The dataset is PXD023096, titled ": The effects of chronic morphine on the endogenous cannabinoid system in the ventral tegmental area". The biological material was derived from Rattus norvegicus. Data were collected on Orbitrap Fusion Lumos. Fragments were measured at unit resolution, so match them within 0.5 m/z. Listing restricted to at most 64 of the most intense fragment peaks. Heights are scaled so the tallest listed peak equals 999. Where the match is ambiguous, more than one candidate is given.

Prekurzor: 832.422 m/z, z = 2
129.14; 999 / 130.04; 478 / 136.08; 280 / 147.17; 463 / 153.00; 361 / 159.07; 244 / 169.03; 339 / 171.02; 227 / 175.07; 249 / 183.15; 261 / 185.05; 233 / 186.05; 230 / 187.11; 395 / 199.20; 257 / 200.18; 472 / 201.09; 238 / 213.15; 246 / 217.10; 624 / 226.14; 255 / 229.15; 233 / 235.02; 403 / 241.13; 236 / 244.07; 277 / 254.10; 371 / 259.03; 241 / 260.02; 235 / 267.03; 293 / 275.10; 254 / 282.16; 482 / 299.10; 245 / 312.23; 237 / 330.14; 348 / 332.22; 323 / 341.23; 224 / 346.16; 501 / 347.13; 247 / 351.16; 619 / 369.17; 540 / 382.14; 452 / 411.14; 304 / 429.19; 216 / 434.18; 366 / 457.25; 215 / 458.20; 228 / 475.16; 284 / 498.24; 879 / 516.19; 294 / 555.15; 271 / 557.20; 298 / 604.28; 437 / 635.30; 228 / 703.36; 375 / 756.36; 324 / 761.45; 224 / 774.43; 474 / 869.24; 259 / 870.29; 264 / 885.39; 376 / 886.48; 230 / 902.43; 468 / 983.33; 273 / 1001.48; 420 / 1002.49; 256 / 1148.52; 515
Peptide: [-17.0265]-QAVSM[+15.9949]FVQAVEEAKK
Probability: 0.99
Molecular formula: C73H118N18O24S; Monoisotopic mass: 1662.8287 Da; Protein match: Alpha-aminoadipic semialdehyde dehydrogenase (Aldh7a1, Q64057); Protein's organism: Rattus norvegicus; Order taken from the database: Q1-A2
Interpreted peaks: y1 147.17; b2 183.15; a3 254.10; y2 275.10; b3 282.16; a4 341.23; y3 346.16; b4-H2O 351.16; b4 369.17; y4-H2O 457.25; y4-NH3 458.20; y4 475.16; b5-H2O 498.24; b5 516.19; y5 604.28; a6 635.30; y6 703.36; y7 774.43; y8 902.43; y9 1001.48; y9 M+1 1002.49; y10 1148.52